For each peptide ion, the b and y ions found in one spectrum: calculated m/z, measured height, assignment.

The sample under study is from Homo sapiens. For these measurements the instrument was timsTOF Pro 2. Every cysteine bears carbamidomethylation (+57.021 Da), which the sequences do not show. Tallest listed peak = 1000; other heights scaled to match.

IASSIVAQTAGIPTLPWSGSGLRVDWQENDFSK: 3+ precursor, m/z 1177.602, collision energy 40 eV
(472.2766,731) <b5>, (571.3450,600) <b6>, (610.2831,800) <y5>, (642.3821,887) <b7>, (770.4407,426) <b8>, (942.5255,774) <b10>, (999.5469,322) <b11>, (1054.4952,348) <y18(2+)>,
(1112.6310,809) <b12>, (1168.4906,183) <y9>, (1210.0875,87) <y21(2+)>, (1295.1403,357) <y23(2+)>, (1330.6588,1000) <y24(2+)>, (1381.1826,635) <y25(2+)>, (1480.7305,548) <y27(2+)>, (1530.2646,652) <y28(2+)>

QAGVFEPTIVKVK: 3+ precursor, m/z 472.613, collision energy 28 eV
(246.1812,61) <y2>, (257.1244,186) <b3>, (356.1928,347) <b4>, (374.2762,509) <y3>, (392.7682,477) <y7(2+)>, (473.3446,418) <y4>, (503.2613,210) <b5>, (530.8237,147) <y9(2+)>,
(586.4286,954) <y5>, (632.3038,298) <b6>, (687.4763,658) <y6>, (784.5291,1000) <y7>, (830.4043,333) <b8>, (913.5717,200) <y8>, (1060.6401,296) <y9>

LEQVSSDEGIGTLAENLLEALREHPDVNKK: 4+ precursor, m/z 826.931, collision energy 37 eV
(275.2078,480) <y2>, (371.1925,880) <b3>, (389.2507,409) <y3>, (470.2609,378) <b4>, (488.3191,405) <y4>, (557.2930,529) <b5>, (644.3250,276) <b6>, (653.8649,440) <y11(2+)>,
(700.3988,440) <y6>, (718.3862,453) <y12(2+)>, (759.3519,511) <b7>, (774.9283,760) <y13(2+)>, (837.4577,476) <y7>, (888.3945,338) <b8>, (888.4918,449) <y15(2+)>, (945.4160,262) <b9>,
(953.0131,338) <y16(2+)>, (988.5316,538) <y17(2+)>, (1045.0736,524) <y18(2+)>, (1058.5000,262) <b10>, (1095.5975,471) <y19(2+)>, (1115.5215,387) <b11>, (1124.1083,1000) <y20(2+)>, (1209.1610,391) <y22(2+)>,
(1216.5692,169) <b12>, (1329.6532,182) <b13>, (1331.1958,120) <y24(2+)>

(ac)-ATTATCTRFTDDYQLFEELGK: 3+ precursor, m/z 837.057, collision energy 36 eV
(317.2183,613) <y3>, (446.2609,445) <y4>, (482.2609,672) <y8(2+)>, (575.3035,471) <y5>, (692.2959,496) <b12(2+)>, (722.3719,714) <y6>, (835.4560,1000) <y7>, (905.4146,420) <b8>,
(931.4520,723) <y15(2+)>, (963.5146,613) <y8>, (1011.4673,807) <y16(2+)>, (1052.4829,538) <b9>, (1061.9911,840) <y17(2+)>, (1097.5096,941) <y18(2+)>, (1148.0336,739) <y19(2+)>